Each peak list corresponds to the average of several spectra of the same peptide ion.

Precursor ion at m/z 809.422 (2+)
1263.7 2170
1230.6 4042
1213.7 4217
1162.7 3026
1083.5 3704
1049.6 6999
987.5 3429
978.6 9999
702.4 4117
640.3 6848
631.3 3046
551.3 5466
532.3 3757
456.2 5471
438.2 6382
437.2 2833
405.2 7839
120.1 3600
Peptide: Q(pyro)GADTLAYIALLEEK
Confidence: 99%
Other contenders: none found
PTMs: cyclisation to pyroglutamate on Q1; Molecular formula: C73H116N16O25; Monoisotopic mass: 1616.8298 Da; Explained intensity: 84%; Cleavages seen: 7 of 14
Fragment assignments:
978.6 y_8
405.2 y_3
1049.6 y_9
640.3 b_7
438.2 b_5-H2O
456.2 b_5
551.3 b_6-H2O
1213.7 b_12
702.4 y_6
1083.5 b_11-NH3
987.5 b_10
631.3 y_5
1162.7 y_10
1263.7 y_11

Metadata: In terms of species, the sample is from Rattus norvegicus. Fragmentation used: CID. Fragments were measured at unit resolution, so match them within 0.5 m/z.